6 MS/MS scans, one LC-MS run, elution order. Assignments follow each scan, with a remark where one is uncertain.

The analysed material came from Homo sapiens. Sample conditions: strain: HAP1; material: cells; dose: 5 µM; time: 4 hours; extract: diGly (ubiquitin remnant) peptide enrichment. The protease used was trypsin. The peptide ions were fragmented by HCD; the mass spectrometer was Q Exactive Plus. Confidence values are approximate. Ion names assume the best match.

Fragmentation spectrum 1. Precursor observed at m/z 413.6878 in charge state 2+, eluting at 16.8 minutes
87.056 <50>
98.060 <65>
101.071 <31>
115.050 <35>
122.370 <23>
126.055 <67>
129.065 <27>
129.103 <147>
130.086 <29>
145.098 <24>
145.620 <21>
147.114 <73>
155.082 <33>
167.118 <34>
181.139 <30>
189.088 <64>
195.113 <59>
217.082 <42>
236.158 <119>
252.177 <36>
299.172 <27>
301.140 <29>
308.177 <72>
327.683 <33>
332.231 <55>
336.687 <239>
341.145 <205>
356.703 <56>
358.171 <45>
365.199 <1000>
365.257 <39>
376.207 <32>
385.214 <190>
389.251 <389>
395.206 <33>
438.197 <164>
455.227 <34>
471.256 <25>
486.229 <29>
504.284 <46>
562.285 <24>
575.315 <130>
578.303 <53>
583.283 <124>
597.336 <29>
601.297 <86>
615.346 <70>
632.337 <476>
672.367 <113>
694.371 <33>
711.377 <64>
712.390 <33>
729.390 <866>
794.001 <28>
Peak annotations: -
Top candidate: no reliable match

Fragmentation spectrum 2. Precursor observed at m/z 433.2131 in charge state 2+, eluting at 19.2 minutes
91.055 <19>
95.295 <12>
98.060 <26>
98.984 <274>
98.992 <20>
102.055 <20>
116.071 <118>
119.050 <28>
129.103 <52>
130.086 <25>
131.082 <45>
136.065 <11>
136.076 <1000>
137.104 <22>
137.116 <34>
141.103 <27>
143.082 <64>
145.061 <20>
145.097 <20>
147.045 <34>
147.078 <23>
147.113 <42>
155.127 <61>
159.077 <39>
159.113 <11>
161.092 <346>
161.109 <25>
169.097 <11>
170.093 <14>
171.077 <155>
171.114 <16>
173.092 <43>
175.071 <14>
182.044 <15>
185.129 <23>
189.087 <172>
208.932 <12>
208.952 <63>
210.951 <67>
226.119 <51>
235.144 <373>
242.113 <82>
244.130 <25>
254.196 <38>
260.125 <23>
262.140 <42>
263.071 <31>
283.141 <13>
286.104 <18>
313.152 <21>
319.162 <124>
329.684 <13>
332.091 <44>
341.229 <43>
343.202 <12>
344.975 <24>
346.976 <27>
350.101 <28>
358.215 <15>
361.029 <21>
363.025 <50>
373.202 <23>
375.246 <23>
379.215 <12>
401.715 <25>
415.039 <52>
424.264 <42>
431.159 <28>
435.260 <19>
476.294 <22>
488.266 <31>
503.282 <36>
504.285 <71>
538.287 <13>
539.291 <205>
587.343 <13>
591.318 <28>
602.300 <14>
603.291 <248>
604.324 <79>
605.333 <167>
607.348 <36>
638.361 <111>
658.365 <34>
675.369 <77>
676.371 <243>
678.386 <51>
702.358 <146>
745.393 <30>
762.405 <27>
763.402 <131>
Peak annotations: {"155.127": "y1", "254.196": "y2", "341.229": "y3", "488.266": "y4", "603.291": "y5", "702.358": "y6", "137.116": "y1-H2O", "424.264": "y4-CH4SO", "539.291": "y5-CH4SO", "638.361": "y6-CH4SO", "235.144": "a2", "332.091": "internal-DM[Oxidation]S-H2O", "350.101": "internal-DM[Oxidation]S", "136.076": "Imm-Y"}
Top candidate: YVDM[Oxidation]SVK[Label:13C(6)15N(2)] 85%

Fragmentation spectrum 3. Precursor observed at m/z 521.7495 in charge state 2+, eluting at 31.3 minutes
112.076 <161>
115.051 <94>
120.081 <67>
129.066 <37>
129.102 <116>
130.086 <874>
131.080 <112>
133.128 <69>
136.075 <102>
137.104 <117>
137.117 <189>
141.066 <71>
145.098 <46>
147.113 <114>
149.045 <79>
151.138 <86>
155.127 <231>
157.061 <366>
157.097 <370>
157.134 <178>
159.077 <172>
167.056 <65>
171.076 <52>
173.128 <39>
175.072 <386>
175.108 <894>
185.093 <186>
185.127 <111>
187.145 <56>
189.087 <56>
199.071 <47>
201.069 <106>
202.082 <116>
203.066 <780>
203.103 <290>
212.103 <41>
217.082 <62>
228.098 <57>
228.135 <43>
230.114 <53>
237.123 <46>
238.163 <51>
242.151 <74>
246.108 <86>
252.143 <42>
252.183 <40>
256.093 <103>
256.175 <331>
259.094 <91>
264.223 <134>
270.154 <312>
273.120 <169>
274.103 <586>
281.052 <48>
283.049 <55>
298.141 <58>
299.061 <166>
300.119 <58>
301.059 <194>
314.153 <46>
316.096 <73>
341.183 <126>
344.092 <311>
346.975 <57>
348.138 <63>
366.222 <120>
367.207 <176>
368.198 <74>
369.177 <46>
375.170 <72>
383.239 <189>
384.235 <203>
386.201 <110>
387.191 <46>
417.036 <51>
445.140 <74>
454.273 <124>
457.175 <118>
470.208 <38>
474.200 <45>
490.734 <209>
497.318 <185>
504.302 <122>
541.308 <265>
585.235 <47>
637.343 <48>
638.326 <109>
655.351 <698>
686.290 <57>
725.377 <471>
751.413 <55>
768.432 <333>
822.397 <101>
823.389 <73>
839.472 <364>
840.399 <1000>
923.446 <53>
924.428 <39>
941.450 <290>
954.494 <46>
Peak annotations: {"155.127": "y1", "256.175": "y2", "384.235": "y3", "497.318": "y4", "725.377": "y5", "840.399": "y6", "941.450": "y7", "203.103": "b2", "137.117": "y1-H2O", "238.163": "y2-H2O", "366.222": "y3-H2O", "367.207": "y3-NH3", "822.397": "y6-H2O", "923.446": "y7-H2O", "924.428": "y7-NH3", "185.093": "b2-H2O", "300.119": "b3-H2O", "175.108": "a2", "445.140": "internal-TDC[+125.0477]", "457.175": "internal-DC[+125.0477]L", "470.208": "internal-C[+125.0477]LQ", "585.235": "internal-DC[+125.0477]LQ"}
Top candidate: TTDC[+125.0477]LQTK[+8.0142] 90%

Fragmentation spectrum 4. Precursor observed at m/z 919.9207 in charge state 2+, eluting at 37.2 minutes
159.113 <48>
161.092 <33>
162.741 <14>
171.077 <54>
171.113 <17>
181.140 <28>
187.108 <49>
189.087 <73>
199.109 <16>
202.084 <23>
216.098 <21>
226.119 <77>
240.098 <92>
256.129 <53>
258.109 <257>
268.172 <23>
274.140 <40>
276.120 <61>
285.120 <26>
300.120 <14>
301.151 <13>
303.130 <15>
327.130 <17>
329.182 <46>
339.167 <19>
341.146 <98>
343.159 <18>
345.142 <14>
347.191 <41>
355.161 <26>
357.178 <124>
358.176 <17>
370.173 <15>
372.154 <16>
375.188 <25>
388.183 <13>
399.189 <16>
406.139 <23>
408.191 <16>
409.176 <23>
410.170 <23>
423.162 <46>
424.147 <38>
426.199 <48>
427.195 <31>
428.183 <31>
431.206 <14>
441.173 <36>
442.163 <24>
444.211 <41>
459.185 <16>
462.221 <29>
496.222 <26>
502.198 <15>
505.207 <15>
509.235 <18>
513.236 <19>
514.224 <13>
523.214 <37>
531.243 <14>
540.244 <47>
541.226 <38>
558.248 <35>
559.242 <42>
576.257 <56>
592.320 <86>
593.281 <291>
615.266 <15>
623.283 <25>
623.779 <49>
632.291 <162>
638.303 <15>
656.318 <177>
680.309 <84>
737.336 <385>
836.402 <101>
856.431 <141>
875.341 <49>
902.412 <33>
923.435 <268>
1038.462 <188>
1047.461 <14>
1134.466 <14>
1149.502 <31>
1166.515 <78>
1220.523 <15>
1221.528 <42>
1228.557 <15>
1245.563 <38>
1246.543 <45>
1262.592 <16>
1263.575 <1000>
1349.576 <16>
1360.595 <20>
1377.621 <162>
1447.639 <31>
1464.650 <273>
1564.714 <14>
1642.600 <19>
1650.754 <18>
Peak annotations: {"181.140": "y1", "268.172": "y2", "593.281": "y4", "680.309": "y5", "737.336": "y6", "836.402": "y7", "923.435": "y8", "1038.462": "y9", "1166.515": "y10", "1263.575": "y11", "632.291": "y11++", "1377.621": "y12", "1464.650": "y13", "1650.754": "y15", "189.087": "b2", "276.120": "b3", "375.188": "b4", "462.221": "b5", "576.257": "b6", "1149.502": "y10-NH3", "1245.563": "y11-H2O", "623.283": "y11-H2O++", "623.779": "y11-NH3++", "1360.595": "y12-NH3", "171.077": "b2-H2O", "258.109": "b3-H2O", "357.178": "b4-H2O", "444.211": "b5-H2O", "558.248": "b6-H2O", "559.242": "b6-NH3", "1228.557": "b13-H2O", "161.092": "a2", "347.191": "a4", "159.113": "internal-SV-CO", "187.108": "internal-SV", "202.084": "internal-SN", "226.119": "internal-PQ", "256.129": "internal-SSV-H2O", "274.140": "internal-SSV", "301.151": "internal-VSN", "341.146": "internal-PQD", "388.183": "internal-SVSN", "427.195": "internal-SNPQ"}
Top candidate: TSSVSNPQDSVGSPC[+125.0477]SR[+6.0201] 90%

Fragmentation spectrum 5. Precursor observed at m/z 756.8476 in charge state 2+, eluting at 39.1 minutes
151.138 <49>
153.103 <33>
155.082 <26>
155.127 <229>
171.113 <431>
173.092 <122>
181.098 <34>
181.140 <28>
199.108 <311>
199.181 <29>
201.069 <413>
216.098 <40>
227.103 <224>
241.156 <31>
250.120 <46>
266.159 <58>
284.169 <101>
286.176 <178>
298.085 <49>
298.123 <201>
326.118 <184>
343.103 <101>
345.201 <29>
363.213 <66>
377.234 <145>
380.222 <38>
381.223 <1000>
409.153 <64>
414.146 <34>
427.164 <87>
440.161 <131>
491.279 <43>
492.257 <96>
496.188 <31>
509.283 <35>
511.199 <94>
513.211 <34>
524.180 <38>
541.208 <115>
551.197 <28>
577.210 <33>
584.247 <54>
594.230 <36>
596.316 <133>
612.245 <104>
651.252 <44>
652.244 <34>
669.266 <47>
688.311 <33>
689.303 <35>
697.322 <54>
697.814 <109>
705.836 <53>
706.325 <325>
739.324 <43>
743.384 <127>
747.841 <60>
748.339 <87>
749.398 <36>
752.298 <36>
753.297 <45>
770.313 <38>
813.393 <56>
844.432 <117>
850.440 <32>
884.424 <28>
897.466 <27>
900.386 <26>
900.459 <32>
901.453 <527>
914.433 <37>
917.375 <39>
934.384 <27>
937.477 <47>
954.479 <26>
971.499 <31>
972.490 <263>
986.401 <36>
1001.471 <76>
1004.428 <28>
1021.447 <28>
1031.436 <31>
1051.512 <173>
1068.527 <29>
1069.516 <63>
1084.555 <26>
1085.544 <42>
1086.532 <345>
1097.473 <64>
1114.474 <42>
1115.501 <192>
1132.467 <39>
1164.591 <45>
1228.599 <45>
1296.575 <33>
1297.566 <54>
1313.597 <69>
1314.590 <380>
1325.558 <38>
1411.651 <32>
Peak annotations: {"155.127": "y1", "284.169": "y2", "381.223": "y3", "509.283": "y4", "596.316": "y5", "743.384": "y6", "844.432": "y7", "901.453": "y8", "972.490": "y9", "1086.532": "y10", "1314.590": "y11", "1411.651": "y12", "706.325": "y12++", "199.108": "b2", "427.164": "b3", "541.208": "b4", "612.245": "b5", "669.266": "b6", "770.313": "b7", "917.375": "b8", "1132.467": "b10", "266.159": "y2-H2O", "363.213": "y3-H2O", "492.257": "y4-NH3", "884.424": "y8-NH3", "954.479": "y9-H2O", "1068.527": "y10-H2O", "1069.516": "y10-NH3", "1296.575": "y11-H2O", "1297.566": "y11-NH3", "697.322": "y12-H2O++", "697.814": "y12-NH3++", "181.098": "b2-H2O", "409.153": "b3-H2O", "524.180": "b4-NH3", "594.230": "b5-H2O", "651.252": "b6-H2O", "652.244": "b6-NH3", "752.298": "b7-H2O", "986.401": "b9-H2O", "1114.474": "b10-H2O", "171.113": "a2", "513.211": "a4", "584.247": "a5", "747.841": "precursor-H2O++", "748.339": "precursor-NH3++", "216.098": "internal-SQ", "227.103": "internal-PE", "298.123": "internal-PC[+125.0477]-CO", "326.118": "internal-PC[+125.0477]", "414.146": "internal-C[+125.0477]NA", "440.161": "internal-PC[+125.0477]N", "511.199": "internal-PC[+125.0477]NA"}
Top candidate: TPC[+125.0477]NAGTFSQPEK[+8.0142] 90%

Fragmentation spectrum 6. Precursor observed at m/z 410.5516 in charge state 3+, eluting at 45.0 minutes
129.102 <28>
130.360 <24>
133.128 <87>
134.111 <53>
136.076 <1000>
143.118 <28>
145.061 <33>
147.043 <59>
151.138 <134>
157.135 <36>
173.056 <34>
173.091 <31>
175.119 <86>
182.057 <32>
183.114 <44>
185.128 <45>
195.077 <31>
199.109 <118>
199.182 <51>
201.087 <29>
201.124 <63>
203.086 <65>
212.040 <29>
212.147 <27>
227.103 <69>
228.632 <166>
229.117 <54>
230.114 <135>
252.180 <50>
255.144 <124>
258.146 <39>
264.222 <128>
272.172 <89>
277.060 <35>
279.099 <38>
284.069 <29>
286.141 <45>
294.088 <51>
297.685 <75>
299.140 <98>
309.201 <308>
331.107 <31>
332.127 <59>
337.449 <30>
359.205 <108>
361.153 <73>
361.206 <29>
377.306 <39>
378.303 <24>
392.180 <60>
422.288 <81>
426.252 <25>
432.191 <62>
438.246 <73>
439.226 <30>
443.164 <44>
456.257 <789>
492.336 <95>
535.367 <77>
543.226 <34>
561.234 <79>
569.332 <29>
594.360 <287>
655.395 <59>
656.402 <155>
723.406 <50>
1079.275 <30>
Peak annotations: {"175.119": "y1", "272.172": "y2", "359.205": "y3", "456.257": "y4", "228.632": "y4++", "230.114": "b2", "361.153": "b3", "432.191": "b4", "561.234": "b5", "255.144": "y2-NH3", "438.246": "y4-H2O", "439.226": "y4-NH3", "543.226": "b5-H2O", "332.127": "internal-MAE"}
Top candidate: TQMAEVLPSPR isolated at M+1 99%